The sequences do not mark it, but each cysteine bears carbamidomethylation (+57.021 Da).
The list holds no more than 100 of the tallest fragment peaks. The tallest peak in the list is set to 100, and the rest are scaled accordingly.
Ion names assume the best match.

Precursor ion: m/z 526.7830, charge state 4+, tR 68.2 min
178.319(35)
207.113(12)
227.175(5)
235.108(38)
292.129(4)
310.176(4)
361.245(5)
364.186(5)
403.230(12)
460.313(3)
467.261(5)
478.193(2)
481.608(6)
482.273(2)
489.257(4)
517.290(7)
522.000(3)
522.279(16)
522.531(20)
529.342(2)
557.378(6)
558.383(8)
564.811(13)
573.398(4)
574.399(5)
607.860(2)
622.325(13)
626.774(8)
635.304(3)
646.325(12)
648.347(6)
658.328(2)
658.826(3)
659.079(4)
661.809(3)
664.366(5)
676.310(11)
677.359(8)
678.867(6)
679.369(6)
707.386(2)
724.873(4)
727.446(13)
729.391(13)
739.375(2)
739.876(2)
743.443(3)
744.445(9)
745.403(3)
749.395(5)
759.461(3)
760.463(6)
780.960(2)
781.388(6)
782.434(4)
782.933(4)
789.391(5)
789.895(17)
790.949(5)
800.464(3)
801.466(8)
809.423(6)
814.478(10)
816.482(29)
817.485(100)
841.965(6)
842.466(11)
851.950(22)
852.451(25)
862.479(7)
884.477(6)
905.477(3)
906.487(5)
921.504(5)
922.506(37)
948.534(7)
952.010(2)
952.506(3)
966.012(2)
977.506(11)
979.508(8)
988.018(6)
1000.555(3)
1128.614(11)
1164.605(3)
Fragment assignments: {"310.176": "y2", "664.366": "y5", "648.347": "z5", "749.395": "z6", "862.479": "z7", "977.506": "z8", "489.257": "z8++", "646.325": "z10++", "739.375": "z12++", "851.950": "z14++", "952.010": "z16++", "979.508": "b17++", "403.230": "c4", "727.446": "c7", "814.478": "c8", "1000.555": "c9", "1128.614": "c10", "564.811": "c10++", "622.325": "c11++", "678.867": "c12++", "729.391": "c13++", "841.965": "c15++", "906.487": "c16++", "988.018": "c17++", "522.279": "prec-H2O++++", "522.531": "prec-NH3++++", "679.369": "c12++ M+1", "739.876": "z12++ M+1", "842.466": "c15++ M+1", "852.451": "z14++ M+1", "952.506": "z16++ M+1"}
Interpretation: QGLSKPVSWQDLTKPEYK, probability 99%
Formula: C96H150N24O29
Calculated monoisotopic mass: 2103.1001 Da
Precursor mass error: +1.3 ppm
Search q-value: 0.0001
Order not fixed by the main ion series: Q1-G2, L3-S4, K5-P6, K14-P15

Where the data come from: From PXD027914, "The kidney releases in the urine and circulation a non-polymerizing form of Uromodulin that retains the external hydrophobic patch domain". enzyme=trypsin. The spectra were recorded with EThcD fragmentation.